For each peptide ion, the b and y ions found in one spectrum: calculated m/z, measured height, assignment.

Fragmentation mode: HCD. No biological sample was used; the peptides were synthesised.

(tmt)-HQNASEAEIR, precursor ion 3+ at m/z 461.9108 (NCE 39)
175.119 : 350 y1
184.118 : 140 b1^2
248.147 : 500 b2^2
288.203 : 639 y2
305.169 : 999 b3^2
340.688 : 250 b4^2
352.682 : 30 y6^2
367.229 : 859 b1
384.204 : 60 b5^2
417.246 : 100 y3
448.725 : 20 b6^2
488.283 : 500 y4
495.288 : 260 b2
609.331 : 110 b3
617.325 : 350 y5
680.368 : 40 b4
704.357 : 599 y6
775.394 : 200 y7
889.437 : 70 y8

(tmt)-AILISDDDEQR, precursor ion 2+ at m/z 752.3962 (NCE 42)
175.119 : 519 y1
301.207 : 999 b1
303.178 : 669 y2
414.291 : 599 b2
432.220 : 360 y3
527.375 : 410 b3
547.247 : 200 y4
640.460 : 100 b4
662.274 : 140 y5
727.492 : 20 b5
777.301 : 10 y6
842.518 : 20 b6
864.333 : 40 y7
957.545 : 20 b7
977.417 : 30 y8
1072.572 : 30 b8
1090.501 : 30 y9
1203.585 : 20 y10

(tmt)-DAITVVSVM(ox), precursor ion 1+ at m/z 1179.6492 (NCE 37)
166.053 : 60 y1
265.122 : 20 y2
345.197 : 320 b1
416.234 : 599 b2
529.318 : 649 b3
630.366 : 999 b4
729.434 : 589 b5
828.503 : 330 b6
915.535 : 160 b7

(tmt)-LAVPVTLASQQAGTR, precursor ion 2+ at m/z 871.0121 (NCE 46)
175.119 : 280 y1
276.167 : 20 y2
333.188 : 40 y3
343.254 : 999 b1
404.225 : 50 y4
414.291 : 899 b2
513.360 : 320 b3
532.284 : 20 y5
610.413 : 10 b4
660.342 : 20 y6
709.481 : 50 b5
747.374 : 30 y7
810.529 : 40 b6
818.411 : 40 y8
931.496 : 20 y9
1032.543 : 20 y10
1228.664 : 50 y12

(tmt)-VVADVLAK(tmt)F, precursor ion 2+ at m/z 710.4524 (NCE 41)
329.239 : 689 b1
428.307 : 250 b2
499.344 : 190 b3
523.344 : 330 y2
594.381 : 280 y3
614.371 : 999 b4
707.465 : 330 y4
713.440 : 509 b5
806.534 : 370 y5
826.524 : 360 b6
897.561 : 300 b7
992.598 : 380 y7
1091.666 : 240 y8

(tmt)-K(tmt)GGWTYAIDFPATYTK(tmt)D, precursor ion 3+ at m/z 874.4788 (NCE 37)
294.218 : 20 b1^2
322.728 : 20 b2^2
351.239 : 60 b3^2
444.279 : 190 b4^2
491.303 : 260 y2
494.803 : 679 b5^2
512.779 : 50 y7^2
576.334 : 799 b6^2
587.428 : 100 b1
592.350 : 350 y3
611.853 : 909 b7^2
644.450 : 20 b2
668.395 : 150 b8^2
701.471 : 40 b3
725.908 : 999 b9^2
755.414 : 220 y4
799.443 : 40 b10^2
856.461 : 220 y5
887.550 : 50 b4
927.498 : 150 y6
988.598 : 70 b5
1024.551 : 360 y7
1151.661 : 70 b6
1171.620 : 70 y8
1222.698 : 80 b7
1286.647 : 60 y9
1335.782 : 20 b8
1399.731 : 10 y10
1450.809 : 90 b9

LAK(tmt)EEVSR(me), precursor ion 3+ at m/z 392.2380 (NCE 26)
185.128 : 270 b2
189.135 : 210 y1
271.697 : 110 b3^2
276.167 : 170 y2
375.235 : 400 y3
495.793 : 999 y6^2
504.278 : 240 y4
531.311 : 649 y7^2
542.386 : 100 b3
633.320 : 250 y5

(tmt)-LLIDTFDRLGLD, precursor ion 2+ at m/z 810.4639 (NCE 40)
247.129 : 60 y2
343.254 : 999 b1
456.338 : 699 b2
569.422 : 240 b3
573.336 : 769 y5
684.449 : 599 b4
688.362 : 310 y6
785.497 : 190 b5
835.431 : 100 y7
932.565 : 70 b6
936.479 : 370 y8
1047.592 : 70 b7
1051.505 : 90 y9
1164.589 : 110 y10
1277.674 : 100 y11

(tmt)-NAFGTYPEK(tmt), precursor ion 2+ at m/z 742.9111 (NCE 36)
344.213 : 380 b1
376.276 : 460 y1
415.250 : 430 b2
562.319 : 280 b3
602.371 : 999 y3
619.340 : 220 b4
720.388 : 440 b5
765.434 : 260 y4
866.482 : 120 y5
883.451 : 370 b6
923.504 : 350 y6
1070.572 : 300 y7
1109.547 : 130 b8
1141.609 : 140 y8

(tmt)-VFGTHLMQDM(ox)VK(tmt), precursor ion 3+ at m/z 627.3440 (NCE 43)
329.239 : 320 b1
376.276 : 619 y1
386.221 : 609 b5^2
442.763 : 130 b6^2
475.344 : 240 y2
476.307 : 130 b2
508.283 : 20 b7^2
533.328 : 360 b3
572.313 : 20 b8^2
622.380 : 30 y3
629.826 : 30 b9^2
634.376 : 999 b4
737.406 : 20 y4
771.435 : 160 b5
865.465 : 10 y5
884.519 : 20 b6

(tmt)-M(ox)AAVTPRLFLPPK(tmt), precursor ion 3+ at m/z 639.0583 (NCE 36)
237.168 : 20 y2^2
285.694 : 250 y3^2
376.276 : 509 y1
377.206 : 70 b1
448.243 : 30 b2
473.328 : 310 y2
486.779 : 100 b7^2
519.280 : 50 b3
543.321 : 30 b8^2
570.381 : 999 y3
598.889 : 250 y8^2
616.855 : 40 b9^2
649.413 : 60 y9^2
673.397 : 90 b10^2
683.465 : 150 y4
698.948 : 90 y10^2
719.396 : 180 b5
734.466 : 250 y11^2
769.985 : 529 y12^2
830.534 : 70 y5
943.618 : 70 y6
1539.892 : 70 b12

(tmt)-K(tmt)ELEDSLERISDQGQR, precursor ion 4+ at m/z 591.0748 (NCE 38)
175.119 : 999 y1
294.218 : 220 b1^2
303.178 : 51 y2
358.739 : 305 b2^2
360.199 : 68 y3
415.281 : 169 b3^2
479.802 : 186 b4^2
480.254 : 102 y8^2
488.258 : 830 y4
520.300 : 102 b9^3
537.316 : 677 b5^2
580.832 : 457 b6^2
587.428 : 85 b1
603.284 : 68 y5
625.347 : 406 b12^3
637.374 : 152 b7^2
644.834 : 271 y11^2
668.033 : 34 b13^3
687.041 : 34 b14^3
690.317 : 254 y6
701.895 : 169 b8^2
729.727 : 68 b15^3
803.401 : 135 y7

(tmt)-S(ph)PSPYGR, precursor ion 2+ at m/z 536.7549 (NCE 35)
175.119 : 270 y1
232.140 : 50 y2
395.204 : 20 y3
397.169 : 639 b1
492.257 : 330 y4
579.289 : 50 y5
581.253 : 50 b3
676.341 : 999 y6
841.369 : 50 b5
898.391 : 50 b6

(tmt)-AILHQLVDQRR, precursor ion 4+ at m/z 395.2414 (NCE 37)
166.114 : 10 y2^2
175.119 : 400 y1
192.107 : 110 y4^3
230.143 : 999 y3^2
287.656 : 30 y4^2
301.207 : 609 b1
332.721 : 130 b4^2
337.191 : 50 y5^2
351.197 : 20 y8^3
393.733 : 130 y6^2
396.750 : 260 b5^2
414.291 : 879 b2
453.292 : 30 b6^2
457.762 : 150 y7^2
459.279 : 60 y3
526.291 : 70 y8^2
527.375 : 729 b3
574.306 : 20 y4
582.833 : 20 y9^2
664.434 : 150 b4
673.374 : 20 y5
786.458 : 10 y6